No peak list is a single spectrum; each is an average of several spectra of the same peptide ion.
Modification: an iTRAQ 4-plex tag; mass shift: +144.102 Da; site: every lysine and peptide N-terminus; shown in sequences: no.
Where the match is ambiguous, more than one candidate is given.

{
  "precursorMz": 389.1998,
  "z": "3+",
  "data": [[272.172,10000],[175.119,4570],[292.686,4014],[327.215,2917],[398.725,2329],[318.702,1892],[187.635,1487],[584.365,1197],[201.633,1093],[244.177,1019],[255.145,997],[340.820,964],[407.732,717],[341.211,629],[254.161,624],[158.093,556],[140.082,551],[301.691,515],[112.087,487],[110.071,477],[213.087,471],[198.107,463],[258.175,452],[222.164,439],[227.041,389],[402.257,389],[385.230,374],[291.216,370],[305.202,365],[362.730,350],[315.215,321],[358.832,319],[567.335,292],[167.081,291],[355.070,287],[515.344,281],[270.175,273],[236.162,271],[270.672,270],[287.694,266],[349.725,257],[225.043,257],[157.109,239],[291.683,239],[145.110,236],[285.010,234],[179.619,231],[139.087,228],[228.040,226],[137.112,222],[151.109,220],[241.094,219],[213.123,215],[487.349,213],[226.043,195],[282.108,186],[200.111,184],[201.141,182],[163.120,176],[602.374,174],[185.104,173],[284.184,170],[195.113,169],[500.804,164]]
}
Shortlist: {"RTLS[Phospho]PDPR": "99%"}
Formula: C43[13C]3H81N15[15N]O17P
Protein's organism: Mus musculus
Fragment ions:
272.172  y2
175.119  y1
292.686  b4-H3PO4²⁺
398.725  b6-H3PO4²⁺
584.365  b4-H3PO4
201.633  b2²⁺
255.145  y2-NH3
341.211  b5-H3PO4²⁺
254.161  y2-H2O
158.093  y1-NH3
112.087  imm R-NH3
213.087  int. PD
258.175  b3²⁺
402.257  b2
385.230  b2-NH3
515.344  b3
157.109  y1-H2O
145.110  cleaved tag
151.109  b1²⁺
487.349  a3

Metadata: The origin of the sample is Mus musculus. Fragmentation by HCD.